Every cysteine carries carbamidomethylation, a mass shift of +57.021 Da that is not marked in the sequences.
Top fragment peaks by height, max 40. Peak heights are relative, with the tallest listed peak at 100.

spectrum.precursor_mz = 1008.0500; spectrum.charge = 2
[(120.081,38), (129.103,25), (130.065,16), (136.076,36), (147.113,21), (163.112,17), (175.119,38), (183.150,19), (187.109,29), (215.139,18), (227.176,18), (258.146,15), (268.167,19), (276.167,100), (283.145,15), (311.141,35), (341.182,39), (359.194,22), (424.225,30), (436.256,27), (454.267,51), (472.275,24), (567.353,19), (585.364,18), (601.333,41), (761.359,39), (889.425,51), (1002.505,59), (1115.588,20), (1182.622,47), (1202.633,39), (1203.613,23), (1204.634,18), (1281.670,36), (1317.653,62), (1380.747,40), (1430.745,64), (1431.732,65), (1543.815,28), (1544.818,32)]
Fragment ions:
175.119 → y1
276.167 → y2
601.333 → y5
761.359 → y6
889.425 → y7
1002.505 → y8
1115.588 → y9
1202.633 → y10
1317.653 → y11
1430.745 → y12
1543.815 → y13
187.109 → b2
258.146 → b3
359.194 → b4
472.275 → b5
585.364 → b6
341.182 → b4-H2O
454.267 → b5-H2O
567.353 → b6-H2O
215.139 → int. TL
227.176 → int. LI
1544.818 → y13 iso1
Best match: SVATLILDSLIQCPIDTR - confident
Modified residues: only the fixed ones
Molecular formula: C87H151N23O29S
Calculated mass: 2014.0769 Da
Precursor mass error: +4.3 ppm
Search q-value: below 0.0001

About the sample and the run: Organism: Oryctolagus cuniculus. Brain tissue EVs isolated by differential centrifugation and size exclusion chromatography; SDS solubilization, trypsin/LysC digestion, C18 desalting; nanoLC-MS/MS on Orbitrap Exploris 240, 110 min gradient, label-free. Enzymatic digestion was performed using trypsin. Run on Orbitrap Exploris 240.